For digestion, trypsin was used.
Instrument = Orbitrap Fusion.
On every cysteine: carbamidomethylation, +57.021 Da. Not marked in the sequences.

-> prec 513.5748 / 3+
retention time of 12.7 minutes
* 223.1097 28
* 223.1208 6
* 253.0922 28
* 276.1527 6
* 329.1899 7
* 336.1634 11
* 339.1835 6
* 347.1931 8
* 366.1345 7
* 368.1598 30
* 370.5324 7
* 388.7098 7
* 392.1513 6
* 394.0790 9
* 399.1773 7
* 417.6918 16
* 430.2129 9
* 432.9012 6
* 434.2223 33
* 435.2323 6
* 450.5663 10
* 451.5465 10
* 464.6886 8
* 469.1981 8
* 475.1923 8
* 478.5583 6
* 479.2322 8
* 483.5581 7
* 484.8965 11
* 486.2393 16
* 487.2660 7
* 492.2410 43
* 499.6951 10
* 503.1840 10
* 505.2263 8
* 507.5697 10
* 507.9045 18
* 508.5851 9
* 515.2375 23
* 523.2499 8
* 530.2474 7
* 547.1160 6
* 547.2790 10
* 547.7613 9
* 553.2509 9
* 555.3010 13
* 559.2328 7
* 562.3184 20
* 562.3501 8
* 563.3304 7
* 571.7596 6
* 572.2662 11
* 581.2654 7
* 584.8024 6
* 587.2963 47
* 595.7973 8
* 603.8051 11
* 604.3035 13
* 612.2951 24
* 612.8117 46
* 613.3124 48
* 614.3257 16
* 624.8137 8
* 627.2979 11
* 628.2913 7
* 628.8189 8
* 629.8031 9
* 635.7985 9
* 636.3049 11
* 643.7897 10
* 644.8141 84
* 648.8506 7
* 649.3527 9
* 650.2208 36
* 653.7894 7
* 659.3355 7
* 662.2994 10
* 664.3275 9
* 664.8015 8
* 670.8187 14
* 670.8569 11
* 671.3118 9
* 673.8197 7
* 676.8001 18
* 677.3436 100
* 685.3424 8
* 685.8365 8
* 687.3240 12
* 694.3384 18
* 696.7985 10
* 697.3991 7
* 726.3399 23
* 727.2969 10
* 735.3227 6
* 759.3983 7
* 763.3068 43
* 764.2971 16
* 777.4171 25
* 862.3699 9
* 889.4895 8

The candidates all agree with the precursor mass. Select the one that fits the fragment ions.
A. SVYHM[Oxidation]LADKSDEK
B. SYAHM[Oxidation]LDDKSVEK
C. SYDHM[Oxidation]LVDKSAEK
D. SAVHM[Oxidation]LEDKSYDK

Option C: SYDHM[Oxidation]LVDKSAEK. Matches among the b and y ions: 4 for A, 5 for B, 17 for C and 2 for D.

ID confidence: 0.99
Peaks accounted for: 276.15 y2; 347.19 y3; 434.22 y4; 562.32 y5; 677.34 y6; 388.71 y7²⁺; 889.49 y8; 587.30 y10²⁺; 644.81 y11²⁺; 430.21 y11³⁺; 726.34 y12²⁺; 366.13 b3; 503.18 b4; 650.22 b5; 763.31 b6; 862.37 b7; 553.25 b9²⁺; 696.80 b12²⁺; 659.34 y6-H2O; 759.40 y7-NH3; 555.30 y10-CH4SO²⁺; 612.81 y11-CH4SO²⁺; 635.80 y11-H2O²⁺; 636.30 y11-NH3²⁺; 694.34 y12-CH4SO²⁺; 223.11 a2; 475.19 a4; 492.24 p-CH4SO³⁺; 507.57 p-H2O³⁺; 507.90 p-NH3³⁺; 613.31 y11-CH4SO²⁺+i